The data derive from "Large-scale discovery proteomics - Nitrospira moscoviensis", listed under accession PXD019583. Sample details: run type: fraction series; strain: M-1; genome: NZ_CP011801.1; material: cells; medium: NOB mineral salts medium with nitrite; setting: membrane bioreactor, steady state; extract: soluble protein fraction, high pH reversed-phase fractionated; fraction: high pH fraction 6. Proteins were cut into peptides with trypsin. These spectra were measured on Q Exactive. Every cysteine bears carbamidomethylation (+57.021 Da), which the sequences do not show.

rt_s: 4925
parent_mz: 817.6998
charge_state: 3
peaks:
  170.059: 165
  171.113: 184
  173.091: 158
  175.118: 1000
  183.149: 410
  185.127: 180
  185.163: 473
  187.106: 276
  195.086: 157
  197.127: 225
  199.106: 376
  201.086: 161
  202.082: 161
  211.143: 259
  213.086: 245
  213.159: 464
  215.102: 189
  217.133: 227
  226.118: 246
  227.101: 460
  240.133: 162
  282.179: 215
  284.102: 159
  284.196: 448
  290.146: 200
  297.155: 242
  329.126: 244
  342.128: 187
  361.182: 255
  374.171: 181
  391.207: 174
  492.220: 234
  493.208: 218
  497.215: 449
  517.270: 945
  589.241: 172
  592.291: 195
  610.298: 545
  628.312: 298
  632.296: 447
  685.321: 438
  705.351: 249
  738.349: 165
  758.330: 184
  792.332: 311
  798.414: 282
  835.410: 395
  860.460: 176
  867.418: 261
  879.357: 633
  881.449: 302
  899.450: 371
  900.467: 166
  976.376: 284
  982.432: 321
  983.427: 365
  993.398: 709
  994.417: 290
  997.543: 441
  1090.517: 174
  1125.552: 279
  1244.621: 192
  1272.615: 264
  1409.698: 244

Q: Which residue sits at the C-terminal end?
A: Arginine, R.

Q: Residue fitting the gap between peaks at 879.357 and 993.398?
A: Observed difference: 114.041. Matching residue: asparagine (N). Residue mass: 114.043.

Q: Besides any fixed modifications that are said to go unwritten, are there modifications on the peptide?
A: No modifications to list.

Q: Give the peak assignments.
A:
175.12: y1 +R
290.15: y2 +D
361.18: y3 +A
517.27: y5 +GV
632.30: y6 +D
792.33: y7 +C
879.36: y8 +S
993.40: y9 +N
497.22: y9²⁺
215.10: b2 +DV
628.31: b5 +IYH
685.32: b6 +G
798.41: b7 +I
899.45: b8 +T
1125.55: b10 +PE
1272.62: b11 +F
976.38: y9-NH3
610.30: b5-H2O
881.45: b8-H2O
187.11: a2
1244.62: a11
171.11: int. GI
185.16: int. VI-CO
195.09: int. HG
199.11: int. TP
202.08: int. NS
213.16: int. VI
227.10: int. PE
374.17: int. PEF

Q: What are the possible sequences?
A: DVIYHGITPEFWNSCDGVADR (confidence 0.99)

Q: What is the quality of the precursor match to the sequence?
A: Compared with the calculated m/z (817.7060), the error amounts to -7.6 ppm.

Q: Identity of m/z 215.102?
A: The ion observed at m/z 215.102 is b2. It represents the first 2 residues (DV), charge 1+.

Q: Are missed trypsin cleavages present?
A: Zero.